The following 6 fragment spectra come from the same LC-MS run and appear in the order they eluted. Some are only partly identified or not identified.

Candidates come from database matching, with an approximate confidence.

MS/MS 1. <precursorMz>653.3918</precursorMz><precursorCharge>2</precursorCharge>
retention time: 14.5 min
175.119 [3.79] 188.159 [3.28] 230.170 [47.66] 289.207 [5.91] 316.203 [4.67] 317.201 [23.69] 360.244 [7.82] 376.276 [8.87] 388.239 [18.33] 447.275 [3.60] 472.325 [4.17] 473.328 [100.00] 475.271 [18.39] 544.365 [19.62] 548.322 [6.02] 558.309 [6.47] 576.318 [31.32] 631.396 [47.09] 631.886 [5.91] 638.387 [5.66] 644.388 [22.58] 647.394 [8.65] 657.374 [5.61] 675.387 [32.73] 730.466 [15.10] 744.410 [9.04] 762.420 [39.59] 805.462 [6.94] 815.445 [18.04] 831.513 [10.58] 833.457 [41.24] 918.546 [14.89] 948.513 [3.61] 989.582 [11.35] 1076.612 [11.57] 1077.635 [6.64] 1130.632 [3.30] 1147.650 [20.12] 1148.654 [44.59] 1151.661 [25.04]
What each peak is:
| m/z | ion |
|---|---|
| 376.276 | y1 |
| 473.328 | y2 |
| 544.365 | y3 |
| 631.396 | y4 |
| 316.203 | y4^2 |
| 730.466 | y5 |
| 831.513 | y6 |
| 918.546 | y7 |
| 989.582 | y8 |
| 317.201 | b1 |
| 388.239 | b2 |
| 475.271 | b3 |
| 576.318 | b4 |
| 675.387 | b5 |
| 762.420 | b6 |
| 833.457 | b7 |
| 558.309 | b4-H2O |
| 657.374 | b5-H2O |
| 744.410 | b6-H2O |
| 815.445 | b7-H2O |
| 289.207 | a1 |
| 360.244 | a2 |
| 447.275 | a3 |
| 548.322 | a4 |
| 647.394 | a5 |
| 805.462 | a7 |
| 644.388 | precursor-H2O^2 |
| 230.170 | tag ion |
Putative IDs:
1. [TMT6plex]-SASTVSAPK[TMT6plex] (0.99)
Chemical formula: C51[13C]8H102N12[15N]2O18
Neutral mass: 1304.769 Da
Order not shown by the fragments: none

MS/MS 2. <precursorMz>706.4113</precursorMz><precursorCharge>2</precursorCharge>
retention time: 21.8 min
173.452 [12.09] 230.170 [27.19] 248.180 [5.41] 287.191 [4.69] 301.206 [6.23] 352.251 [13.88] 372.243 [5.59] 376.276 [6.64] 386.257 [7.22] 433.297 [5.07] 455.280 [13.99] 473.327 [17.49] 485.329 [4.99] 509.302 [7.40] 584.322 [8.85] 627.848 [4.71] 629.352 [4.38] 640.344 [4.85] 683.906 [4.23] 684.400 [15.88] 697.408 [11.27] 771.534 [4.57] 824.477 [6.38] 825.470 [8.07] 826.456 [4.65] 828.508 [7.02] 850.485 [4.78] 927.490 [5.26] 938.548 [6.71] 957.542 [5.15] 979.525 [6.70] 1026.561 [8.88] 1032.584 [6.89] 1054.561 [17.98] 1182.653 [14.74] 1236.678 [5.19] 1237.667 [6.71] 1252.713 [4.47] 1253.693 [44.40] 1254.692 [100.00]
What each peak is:
| m/z | ion |
|---|---|
| 376.276 | y1 |
| 433.297 | y2 |
| 584.322 | y3 |
| 826.456 | y5 |
| 927.490 | y6 |
| 1026.561 | y7 |
| 287.191 | b1 |
| 386.257 | b2 |
| 485.329 | b3 |
| 828.508 | b6 |
| 979.525 | b7 |
| 697.408 | precursor-H2O^2 |
| 230.170 | tag ion |
Putative IDs:
1. [TMT6plex]-GVVTLEEGK[TMT6plex] with a sodium ion in place of a proton (+21.982 Da); the site is not settled (0.90)
Neutral mass: 1410.808 Da

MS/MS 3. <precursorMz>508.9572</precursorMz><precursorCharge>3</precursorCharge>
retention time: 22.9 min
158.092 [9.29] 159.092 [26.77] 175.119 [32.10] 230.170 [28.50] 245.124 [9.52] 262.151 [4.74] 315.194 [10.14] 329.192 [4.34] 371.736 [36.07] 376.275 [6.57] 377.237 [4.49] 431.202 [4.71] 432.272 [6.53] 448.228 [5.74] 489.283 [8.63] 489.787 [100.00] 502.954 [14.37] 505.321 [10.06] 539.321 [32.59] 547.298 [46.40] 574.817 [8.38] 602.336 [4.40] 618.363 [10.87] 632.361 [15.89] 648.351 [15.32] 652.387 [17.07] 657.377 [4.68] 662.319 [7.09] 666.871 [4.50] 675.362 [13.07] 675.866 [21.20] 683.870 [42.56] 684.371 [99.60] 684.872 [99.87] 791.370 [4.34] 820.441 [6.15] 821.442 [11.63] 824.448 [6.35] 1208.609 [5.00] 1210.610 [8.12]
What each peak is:
| m/z | ion |
|---|---|
| 175.119 | y1 |
| 262.151 | y2 |
| 448.228 | y3 |
| 547.298 | y4 |
| 662.319 | y5 |
| 791.370 | y6 |
| 574.817 | y7^2 |
| 377.237 | b1 |
| 432.272 | b3^2 |
| 489.787 | b4^2 |
| 539.321 | b5^2 |
| 632.361 | b6^2 |
| 158.092 | y1-NH3 |
| 245.124 | y2-NH3 |
| 431.202 | y3-NH3 |
| 666.871 | b7-H2O^2 |
| 502.954 | precursor-H2O^3 |
| 602.336 | internal K[TMT6plex]ED |
| 159.092 | imm W |
| 230.170 | tag ion |
Putative IDs:
1. [TMT6plex]-FK[TMT6plex]EDVWSR (0.99)
Chemical formula: C65[13C]8H111N15[15N]2O18
Neutral mass: 1523.850 Da
Order not shown by the fragments: none

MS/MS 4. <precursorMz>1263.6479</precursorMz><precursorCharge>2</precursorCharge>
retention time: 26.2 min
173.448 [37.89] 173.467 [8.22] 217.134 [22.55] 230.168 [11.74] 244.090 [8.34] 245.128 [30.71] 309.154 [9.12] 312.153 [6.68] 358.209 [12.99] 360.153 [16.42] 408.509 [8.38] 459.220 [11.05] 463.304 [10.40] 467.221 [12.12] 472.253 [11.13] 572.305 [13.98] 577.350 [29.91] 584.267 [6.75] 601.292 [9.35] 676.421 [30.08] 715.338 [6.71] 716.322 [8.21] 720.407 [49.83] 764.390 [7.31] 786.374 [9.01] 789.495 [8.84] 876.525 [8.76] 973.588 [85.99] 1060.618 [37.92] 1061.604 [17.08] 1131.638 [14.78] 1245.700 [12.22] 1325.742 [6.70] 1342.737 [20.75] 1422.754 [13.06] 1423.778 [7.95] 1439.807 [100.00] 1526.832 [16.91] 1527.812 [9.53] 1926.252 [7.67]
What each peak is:
| m/z | ion |
|---|---|
| 463.304 | y2 |
| 577.350 | y3 |
| 676.421 | y4 |
| 789.495 | y5 |
| 876.525 | y6 |
| 973.588 | y7 |
| 1060.618 | y8 |
| 1131.638 | y9 |
| 1245.700 | y10 |
| 1342.737 | y11 |
| 1439.807 | y12 |
| 720.407 | y12^2 |
| 1526.832 | y13 |
| 312.153 | b3 |
| 459.220 | b4 |
| 572.305 | b5 |
| 1325.742 | y11-NH3 |
| 1422.754 | y12-NH3 |
| 217.134 | internal PF-CO |
| 244.090 | internal NE |
| 245.128 | internal PF |
| 309.154 | internal PPN |
| 358.209 | internal PFL |
| 360.153 | internal DPF |
| 467.221 | internal PPNAS |
| 472.253 | internal PFLN |
| 601.292 | internal PFLNE |
| 715.338 | internal PFLNEN |
| 230.168 | tag ion |
Putative IDs:
1. VDPFLNENASPPNASPSIVNSK[TMT6plex] (0.90)
Chemical formula: C108[13C]4H177N28[15N]O37
Neutral mass: 2525.281 Da
Order not shown by the fragments: V1-P3, N6-A9, S21-K22

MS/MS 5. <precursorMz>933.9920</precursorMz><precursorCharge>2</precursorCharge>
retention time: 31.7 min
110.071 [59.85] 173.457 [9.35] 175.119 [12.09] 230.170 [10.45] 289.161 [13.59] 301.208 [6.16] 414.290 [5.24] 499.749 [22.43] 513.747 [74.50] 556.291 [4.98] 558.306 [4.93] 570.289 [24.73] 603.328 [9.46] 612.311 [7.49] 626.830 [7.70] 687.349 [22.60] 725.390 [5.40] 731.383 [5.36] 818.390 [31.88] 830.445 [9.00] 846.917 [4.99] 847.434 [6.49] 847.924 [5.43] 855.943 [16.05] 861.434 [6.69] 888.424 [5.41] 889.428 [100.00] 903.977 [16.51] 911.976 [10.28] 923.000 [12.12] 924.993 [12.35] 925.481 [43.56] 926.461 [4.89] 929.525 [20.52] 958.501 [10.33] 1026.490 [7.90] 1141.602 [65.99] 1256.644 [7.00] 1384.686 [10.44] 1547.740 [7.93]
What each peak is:
| m/z | ion |
|---|---|
| 175.119 | y1 |
| 289.161 | y2 |
| 612.311 | y5 |
| 725.390 | y6 |
| 301.208 | b1 |
| 414.290 | b2 |
| 924.993 | precursor-H2O^2 |
| 925.481 | precursor-NH3^2 |
| 230.170 | tag ion |
Putative IDs:
1. [TMT6plex]-AILSEFTEIPPENR with a sodium ion in place of a proton (+21.982 Da) (unlocalised) (0.40)
Neutral mass: 1865.969 Da

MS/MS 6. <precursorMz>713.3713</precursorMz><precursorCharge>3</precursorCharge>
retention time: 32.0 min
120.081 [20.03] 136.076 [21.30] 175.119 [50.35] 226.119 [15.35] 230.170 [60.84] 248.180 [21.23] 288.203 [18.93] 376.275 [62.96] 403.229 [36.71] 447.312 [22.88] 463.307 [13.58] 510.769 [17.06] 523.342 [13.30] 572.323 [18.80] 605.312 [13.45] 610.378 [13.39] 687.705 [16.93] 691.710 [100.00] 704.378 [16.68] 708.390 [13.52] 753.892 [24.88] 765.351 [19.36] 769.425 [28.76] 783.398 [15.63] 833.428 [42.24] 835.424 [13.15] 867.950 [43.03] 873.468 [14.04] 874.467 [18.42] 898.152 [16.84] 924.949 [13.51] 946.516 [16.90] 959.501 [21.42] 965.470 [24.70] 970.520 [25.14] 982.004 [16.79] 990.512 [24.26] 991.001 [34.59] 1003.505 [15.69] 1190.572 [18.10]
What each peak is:
| m/z | ion |
|---|---|
| 175.119 | y1 |
| 403.229 | y3 |
| 873.468 | y7 |
| 970.520 | y8 |
| 783.398 | y12^2 |
| 572.323 | b3 |
| 510.769 | b6^2 |
| 753.892 | b10^2 |
| 867.950 | b12^2 |
| 982.004 | b14^2 |
| 874.467 | b5-NH3 |
| 1003.505 | b6-NH3 |
| 120.081 | imm F |
| 136.076 | imm Y |
| 230.170 | tag ion |
Putative IDs:
1. [TMT6plex]-INDRYEFPLELDLDR as its M+1 isotope (0.90)
Chemical formula: C93[13C]4H150N23[15N]O30
Neutral mass: 2137.092 Da (M+1 peak)
Order not shown by the fragments: I1-D3, R4-E6, L9-E10, L11-D12, L13-D14

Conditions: Sample: Arabidopsis thaliana. Conditions of this sample: material: seedling. Digestion protease: trypsin. Fragmentation by HCD; spectra measured on Q Exactive.